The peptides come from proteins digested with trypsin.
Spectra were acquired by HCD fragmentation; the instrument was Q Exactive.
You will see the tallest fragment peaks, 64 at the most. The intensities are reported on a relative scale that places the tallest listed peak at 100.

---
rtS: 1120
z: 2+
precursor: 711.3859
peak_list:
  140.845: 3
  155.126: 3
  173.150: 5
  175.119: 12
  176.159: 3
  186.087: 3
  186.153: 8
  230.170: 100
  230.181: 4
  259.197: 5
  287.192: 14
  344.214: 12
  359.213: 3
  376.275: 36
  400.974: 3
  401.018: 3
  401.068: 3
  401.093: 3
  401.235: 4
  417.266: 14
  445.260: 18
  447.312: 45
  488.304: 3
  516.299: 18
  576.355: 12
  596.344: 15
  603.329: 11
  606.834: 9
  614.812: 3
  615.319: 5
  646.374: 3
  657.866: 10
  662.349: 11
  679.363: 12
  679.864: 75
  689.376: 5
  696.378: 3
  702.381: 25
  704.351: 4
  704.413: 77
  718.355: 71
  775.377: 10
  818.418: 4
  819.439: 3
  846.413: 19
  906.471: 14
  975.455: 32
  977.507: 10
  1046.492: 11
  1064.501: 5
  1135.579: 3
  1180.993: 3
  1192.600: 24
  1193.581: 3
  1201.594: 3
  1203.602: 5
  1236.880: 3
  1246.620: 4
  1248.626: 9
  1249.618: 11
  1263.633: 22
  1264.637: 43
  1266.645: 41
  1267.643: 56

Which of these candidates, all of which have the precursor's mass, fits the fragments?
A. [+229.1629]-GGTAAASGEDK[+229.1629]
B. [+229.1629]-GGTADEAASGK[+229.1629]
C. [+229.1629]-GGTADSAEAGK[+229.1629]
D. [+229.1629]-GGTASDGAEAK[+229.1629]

Choice D ([+229.1629]-GGTASDGAEAK[+229.1629]).

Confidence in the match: 99%
Fragment matches:
230.17,whole tag
259.20,a1
287.19,b1
344.21,b2
376.28,y1
417.27,a3
445.26,b3
447.31,y2
488.30,a4
516.30,b4
576.36,y3
603.33,b5
702.38,p-H2O 2+
704.41,y5
718.36,b6
775.38,b7
818.42,a8
819.44,y6
846.41,b8
906.47,y7
975.46,b9
977.51,y8
1046.49,b10
1135.58,y10